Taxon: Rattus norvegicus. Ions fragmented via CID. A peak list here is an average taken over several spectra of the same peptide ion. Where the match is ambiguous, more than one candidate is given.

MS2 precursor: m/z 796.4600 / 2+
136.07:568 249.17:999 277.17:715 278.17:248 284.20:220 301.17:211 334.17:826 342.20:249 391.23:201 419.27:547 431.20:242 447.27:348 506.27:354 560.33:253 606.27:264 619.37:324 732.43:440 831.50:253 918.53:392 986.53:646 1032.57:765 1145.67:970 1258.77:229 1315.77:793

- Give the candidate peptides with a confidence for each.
  YLGILNSVLLDLMK (firm, 99%)

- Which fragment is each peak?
  y3	391.23
y4	506.27
y5	619.37
y6	732.43
y7	831.50
y8	918.53
y9	1032.57
y10	1145.67
y11	1258.77
y12	1315.77
b3	334.17
b4	447.27
b5	560.33
a2	249.17
a4	419.27
internal LGI	284.20
internal LLD	342.20

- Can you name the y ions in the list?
  y3, y4, y5, y6, y7, y8, y9, y10, y11 and y12.

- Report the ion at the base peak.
  m/z 249.17 corresponds to a2, i.e. the first 2 residues (YL), charge 1+, minus CO.

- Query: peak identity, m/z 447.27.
  m/z 447.27, ion b4, the first 4 residues (YLGI), charge 1+.

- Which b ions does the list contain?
  b3, b4 and b5.